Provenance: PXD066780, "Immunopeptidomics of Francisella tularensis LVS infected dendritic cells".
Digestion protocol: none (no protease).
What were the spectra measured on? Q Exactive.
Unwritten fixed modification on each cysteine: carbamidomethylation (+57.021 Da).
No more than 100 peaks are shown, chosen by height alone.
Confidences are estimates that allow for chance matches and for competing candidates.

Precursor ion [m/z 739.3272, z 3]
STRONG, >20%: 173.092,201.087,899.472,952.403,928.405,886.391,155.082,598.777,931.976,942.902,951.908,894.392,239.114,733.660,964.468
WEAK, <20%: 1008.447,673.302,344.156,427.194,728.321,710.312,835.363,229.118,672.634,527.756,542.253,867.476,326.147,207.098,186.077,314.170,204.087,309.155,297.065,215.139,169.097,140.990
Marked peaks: {"155.08": "int. GP", "173.09": "a2", "201.09": "b2", "207.10": "y2", "229.12": "int. LD", "239.11": "int. TH", "314.17": "b3", "326.15": "y3-H2O", "344.16": "y3", "427.19": "y4-H2O", "598.78": "b10 2+", "672.63": "y17 3+", "710.31": "y7-H2O", "728.32": "y7", "835.36": "y14-NH3 2+", "886.39": "b15 2+", "894.39": "y15 2+", "942.90": "y16-H2O 2+", "951.91": "y16 2+", "1008.45": "y17 2+"}
ID: AELDTVCRHNYEGPETHTS, probability 0.90
PTMs: only the fixed ones
Formula: C91H138N28O35S
Calculated mass: 2214.9600 Da
Explained intensity: 62%
Neutral mass: 2214.960 Da
Order not shown by the fragments: A1-E2, T5-N10, Y11-E12, G13-E15, T18-S19